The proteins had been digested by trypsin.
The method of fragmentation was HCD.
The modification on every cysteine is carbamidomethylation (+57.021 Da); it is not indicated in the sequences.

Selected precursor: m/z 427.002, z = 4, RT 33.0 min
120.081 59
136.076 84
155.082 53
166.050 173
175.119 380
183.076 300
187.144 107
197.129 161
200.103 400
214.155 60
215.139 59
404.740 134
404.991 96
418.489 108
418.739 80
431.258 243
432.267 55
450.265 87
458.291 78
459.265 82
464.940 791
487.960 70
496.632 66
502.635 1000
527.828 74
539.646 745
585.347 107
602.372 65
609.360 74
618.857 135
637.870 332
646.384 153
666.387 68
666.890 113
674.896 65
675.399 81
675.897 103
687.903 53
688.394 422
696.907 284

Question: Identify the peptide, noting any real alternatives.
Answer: AQITGYRLTVGLTRR - confident, 99%

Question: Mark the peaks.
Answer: immonium Y = 136.076, y1 = 175.119, b2-NH3 = 183.076, int. IT-CO = 187.144, int. IT-H2O = 197.129, b2 = 200.103, int. IT = 215.139, y11+++ = 431.258, y3 = 432.267, y8++ = 458.291, y12+++ = 464.940, y13+++ = 502.635, y9-NH3++ = 527.828, y5-NH3 = 585.347, y5 = 602.372, y10-NH3++ = 609.360, y11-NH3++ = 637.870, y11++ = 646.384, y12-NH3++ = 688.394, y12++ = 696.907

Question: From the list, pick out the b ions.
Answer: b2.